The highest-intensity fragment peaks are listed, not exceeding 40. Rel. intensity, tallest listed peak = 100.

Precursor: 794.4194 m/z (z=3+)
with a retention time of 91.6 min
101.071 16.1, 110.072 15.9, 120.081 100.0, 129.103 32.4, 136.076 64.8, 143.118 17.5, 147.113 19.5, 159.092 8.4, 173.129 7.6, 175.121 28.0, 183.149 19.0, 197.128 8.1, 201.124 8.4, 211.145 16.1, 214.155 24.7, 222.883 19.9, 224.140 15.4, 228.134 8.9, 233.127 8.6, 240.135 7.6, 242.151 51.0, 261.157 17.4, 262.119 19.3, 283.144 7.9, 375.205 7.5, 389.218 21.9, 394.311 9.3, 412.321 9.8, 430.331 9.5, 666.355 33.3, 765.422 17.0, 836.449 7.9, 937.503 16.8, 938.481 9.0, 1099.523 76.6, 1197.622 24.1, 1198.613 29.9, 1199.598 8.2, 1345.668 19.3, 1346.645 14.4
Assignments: 101.071 [a2] | 136.076 [immonium Y] | 175.121 [y1] | 214.155 [a3] | 224.140 [b3-H2O] | 228.134 [internal AVG] | 242.151 [b3] | 666.355 [y6] | 765.422 [y7] | 836.449 [y8] | 937.503 [y9] | 1197.622 [y11]
Best hit: AGIYPIAQIQEPYTAVGYLASR (90%)
Mods: none
Formula: C110H169N27O32
Theoretical neutral mass: 2380.2427 Da
Explained intensity: 36%
Bonds covered: 7 of 21
Protein: Guanine nucleotide-binding protein-like 1 (GNL1, P36915)
Residues: 429-450
Taxon: Homo sapiens
Precursor neutral mass: 2380.236 Da
Residues whose order the peaks leave open: A1-I3, Y4-E11, P12-Y13, G17-S21

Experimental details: Species sampled: Homo sapiens. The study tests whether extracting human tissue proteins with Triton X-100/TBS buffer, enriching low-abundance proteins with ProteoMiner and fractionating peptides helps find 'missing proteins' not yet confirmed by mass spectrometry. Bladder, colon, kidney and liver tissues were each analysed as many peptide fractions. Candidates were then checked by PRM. Conditions of this sample: material: liver tissue; method: LC-MS/MS, Q Exactive HF. The fragments were produced by HCD.